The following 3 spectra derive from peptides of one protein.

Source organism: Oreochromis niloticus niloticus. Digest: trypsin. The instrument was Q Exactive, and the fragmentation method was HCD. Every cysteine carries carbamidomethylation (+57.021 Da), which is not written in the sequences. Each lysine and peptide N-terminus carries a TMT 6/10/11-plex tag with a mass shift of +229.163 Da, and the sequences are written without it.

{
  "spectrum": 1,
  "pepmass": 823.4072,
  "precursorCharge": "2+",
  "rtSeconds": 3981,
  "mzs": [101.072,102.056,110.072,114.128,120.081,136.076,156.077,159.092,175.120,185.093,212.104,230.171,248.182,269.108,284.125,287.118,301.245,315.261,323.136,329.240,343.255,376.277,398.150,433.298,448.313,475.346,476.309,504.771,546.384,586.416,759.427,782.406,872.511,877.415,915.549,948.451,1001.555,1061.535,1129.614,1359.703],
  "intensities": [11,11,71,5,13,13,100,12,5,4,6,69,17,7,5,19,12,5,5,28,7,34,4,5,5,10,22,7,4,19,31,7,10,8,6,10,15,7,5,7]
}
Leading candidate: VFPADLEQTEMH
Probability: 0.99
Could also be: n/a
Marked peaks:
* 156.077 = y1 +H
* 287.118 = y2 +M
* 329.240 = b1 +V
* 476.309 = b2 +F
* 759.427 = b5 +PAD
* 872.511 = b6 +L
* 1001.555 = b7 +E
* 1129.614 = b8 +Q
* 1359.703 = b10 +TE
* 269.108 = y2-H2O
* 398.150 = y3-H2O
* 301.245 = a1
* 448.313 = a2
* 284.125 = int. PAD
* 101.072 = Imm-Q
* 102.056 = Imm-E
* 110.072 = Imm-H
* 120.081 = Imm-F
* 230.171 = intact tag

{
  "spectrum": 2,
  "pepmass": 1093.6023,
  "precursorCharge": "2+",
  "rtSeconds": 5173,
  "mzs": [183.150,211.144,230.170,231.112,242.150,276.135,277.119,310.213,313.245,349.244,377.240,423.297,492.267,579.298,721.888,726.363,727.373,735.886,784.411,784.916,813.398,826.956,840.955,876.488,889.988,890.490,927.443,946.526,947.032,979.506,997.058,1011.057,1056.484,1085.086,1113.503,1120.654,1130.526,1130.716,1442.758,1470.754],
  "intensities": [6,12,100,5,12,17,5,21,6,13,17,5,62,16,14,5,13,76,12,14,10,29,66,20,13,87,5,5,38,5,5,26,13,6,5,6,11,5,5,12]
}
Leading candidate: FDSFSNEGKPLVIQF
Probability: 0.99
Could also be: n/a
Marked peaks:
* 1130.716 = y8
* 377.240 = b1 +F
* 492.267 = b2 +D
* 579.298 = b3 +S
* 726.363 = b4 +F
* 813.398 = b5 +S
* 927.443 = b6 +N
* 1056.484 = b7 +E
* 1113.503 = b8 +G
* 1470.754 = b9 +K
* 735.886 = b9^2+
* 784.411 = b10^2+ +P
* 840.955 = b11^2+ +L
* 890.490 = b12^2+ +V
* 947.032 = b13^2+ +I
* 1011.057 = b14^2+ +Q
* 276.135 = y2-H2O
* 277.119 = y2-NH3
* 727.373 = b9-NH3^2+
* 349.244 = a1
* 1085.086 = prec-NH3^2+
* 183.150 = int. PL-CO
* 211.144 = int. PL
* 242.150 = int. IQ
* 310.213 = int. PLV
* 423.297 = int. PLVI
* 230.170 = intact tag
* 784.916 = b10^2+ isotope

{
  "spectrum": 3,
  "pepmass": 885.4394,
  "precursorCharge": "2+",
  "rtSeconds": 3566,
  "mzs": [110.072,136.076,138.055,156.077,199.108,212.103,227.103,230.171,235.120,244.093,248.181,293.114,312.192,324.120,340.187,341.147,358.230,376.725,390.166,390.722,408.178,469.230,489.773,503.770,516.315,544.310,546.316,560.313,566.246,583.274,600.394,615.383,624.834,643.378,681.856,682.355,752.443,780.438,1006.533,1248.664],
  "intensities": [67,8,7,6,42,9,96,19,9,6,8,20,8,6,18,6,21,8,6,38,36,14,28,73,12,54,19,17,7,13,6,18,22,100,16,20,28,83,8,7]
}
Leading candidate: GAWVHPEIENPEY
Probability: 0.99
Could also be: n/a
Marked peaks:
* 408.178 = y3 +PEY
* 358.230 = b2 +GA
* 544.310 = b3 +W
* 643.378 = b4 +V
* 780.438 = b5 +H
* 1006.533 = b7 +PE
* 503.770 = b7^2+
* 560.313 = b8^2+ +I
* 1248.664 = b9 +E
* 624.834 = b9^2+
* 681.856 = b10^2+ +N
* 293.114 = y2-H2O
* 390.166 = y3-H2O
* 516.315 = a3
* 615.383 = a4
* 752.443 = a5
* 199.108 = int. PE-CO
* 212.103 = int. NP
* 227.103 = int. PE
* 235.120 = int. HP
* 244.093 = int. EN
* 340.187 = int. PEI
* 341.147 = int. ENP
* 469.230 = int. PEIE
* 583.274 = int. PEIEN
* 110.072 = Imm-H
* 136.076 = Imm-Y
* 230.171 = intact tag
* 682.355 = b10^2+ isotope

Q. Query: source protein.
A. Calreticulin (calr3b, A0A669EL89).

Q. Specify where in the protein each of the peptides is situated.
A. FDSFSNEGKPLVIQF (91-105), VFPADLEQTEMH (122-133), GAWVHPEIENPEY (297-309).

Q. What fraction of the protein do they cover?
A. They account for 40 of the protein's 429 residues (9%).